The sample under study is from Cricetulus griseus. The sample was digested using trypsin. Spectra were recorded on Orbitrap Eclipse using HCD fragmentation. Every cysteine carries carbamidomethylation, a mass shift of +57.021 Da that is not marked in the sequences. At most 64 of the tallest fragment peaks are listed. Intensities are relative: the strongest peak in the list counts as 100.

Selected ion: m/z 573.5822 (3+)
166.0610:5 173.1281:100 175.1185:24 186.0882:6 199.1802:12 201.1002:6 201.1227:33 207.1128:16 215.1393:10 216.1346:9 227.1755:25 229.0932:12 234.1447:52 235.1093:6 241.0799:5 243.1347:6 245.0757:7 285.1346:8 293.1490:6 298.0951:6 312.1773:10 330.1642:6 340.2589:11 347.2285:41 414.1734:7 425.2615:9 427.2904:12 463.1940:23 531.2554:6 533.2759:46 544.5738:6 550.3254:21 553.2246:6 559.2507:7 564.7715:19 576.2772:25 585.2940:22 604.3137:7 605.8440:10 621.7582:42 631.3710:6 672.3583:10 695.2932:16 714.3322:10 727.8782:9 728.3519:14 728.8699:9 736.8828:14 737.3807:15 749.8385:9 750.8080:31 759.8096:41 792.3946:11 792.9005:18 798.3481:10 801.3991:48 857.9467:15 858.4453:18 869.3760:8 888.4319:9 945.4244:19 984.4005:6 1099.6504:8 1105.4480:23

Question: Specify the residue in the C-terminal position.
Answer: Arginine, symbol R.

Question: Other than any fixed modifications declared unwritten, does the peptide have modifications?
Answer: No, nothing to report.

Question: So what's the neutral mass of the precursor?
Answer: A neutral mass of 1717.725 Da follows from (m/z − 1.00728) × 3.

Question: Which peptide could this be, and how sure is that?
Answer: SLEFHCGSSECIHR (confident, 99%)

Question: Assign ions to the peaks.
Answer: 173.1281 is a2, 175.1185 is y1, 201.1227 is b2, 293.1490 is y4++, 312.1773 is y2, 330.1642 is b3, 414.1734 is int EFH, 425.2615 is y3, 544.5738 is y13+++, 553.2246 is y9++, 585.2940 is y4, 621.7582 is y10++, 695.2932 is y11++, 714.3322 is y5, 750.8080 is y12-H2O++, 759.8096 is y12++, 945.4244 is y8, 1105.4480 is y9